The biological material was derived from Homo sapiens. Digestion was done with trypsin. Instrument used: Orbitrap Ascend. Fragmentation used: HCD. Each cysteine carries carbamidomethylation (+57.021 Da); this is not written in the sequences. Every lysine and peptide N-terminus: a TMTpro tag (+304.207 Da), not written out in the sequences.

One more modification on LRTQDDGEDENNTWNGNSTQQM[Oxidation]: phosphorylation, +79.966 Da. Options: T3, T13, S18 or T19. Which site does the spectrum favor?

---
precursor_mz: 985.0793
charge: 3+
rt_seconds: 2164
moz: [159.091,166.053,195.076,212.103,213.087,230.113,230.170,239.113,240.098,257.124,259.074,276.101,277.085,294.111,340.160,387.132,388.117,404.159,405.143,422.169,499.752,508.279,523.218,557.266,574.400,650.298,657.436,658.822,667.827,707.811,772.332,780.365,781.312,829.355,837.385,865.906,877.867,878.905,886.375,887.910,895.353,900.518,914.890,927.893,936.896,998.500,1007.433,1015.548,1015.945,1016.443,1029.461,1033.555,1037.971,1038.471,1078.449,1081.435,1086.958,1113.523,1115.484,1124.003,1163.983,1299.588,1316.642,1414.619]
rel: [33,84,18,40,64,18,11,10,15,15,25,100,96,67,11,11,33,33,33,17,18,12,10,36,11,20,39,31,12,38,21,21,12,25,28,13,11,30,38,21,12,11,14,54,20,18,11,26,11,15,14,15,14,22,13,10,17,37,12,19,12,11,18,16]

The fragment evidence, b9++ at 707.811, b12++ at 886.375 and b6 at 1113.523, agrees with T3 but not with T13. Fits T3, not S18: b9++ at 707.811, b12++ at 886.375 and b6 at 1113.523. The assignment to T3 agrees with b9++ at 707.811, b12++ at 886.375 and b6 at 1113.523, while the assignment to T19 does not. The modification is on T3: LRT[Phospho]QDDGEDENNTWNGNSTQQM[Oxidation].

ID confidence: very strong
Fragment ions: [(159.09, "immonium W"), (166.05, "y1"), (230.11, "y2-CH4SO"), (257.12, "int QQ"), (276.10, "y2-H2O"), (277.09, "y2-NH3"), (294.11, "y2"), (404.16, "y3-H2O"), (405.14, "y3-NH3"), (422.17, "y3"), (499.75, "b5++"), (508.28, "b6-H3PO4++"), (523.22, "y4"), (557.27, "b6++"), (574.40, "b2"), (650.30, "b8++"), (657.44, "b3-H3PO4"), (658.82, "b9-H3PO4++"), (707.81, "b9++"), (772.33, "b10++"), (780.37, "b11-H3PO4++"), (781.31, "y7"), (829.36, "b11++"), (837.39, "b12-H3PO4++"), (877.87, "b12-NH3++"), (886.38, "b12++"), (887.91, "b13-H3PO4++"), (895.35, "y8"), (900.52, "b5-H3PO4"), (927.89, "b13-H2O++"), (936.90, "b13++"), (998.50, "b5"), (1015.55, "b6-H3PO4"), (1037.97, "b15-H3PO4++"), (1038.47, "b15-H3PO4++ iso1"), (1078.45, "b15-NH3++"), (1081.44, "y9"), (1086.96, "b15++"), (1113.52, "b6"), (1163.98, "b17-NH3++"), (1299.59, "b8"), (1316.64, "b9-H3PO4"), (1414.62, "b9")]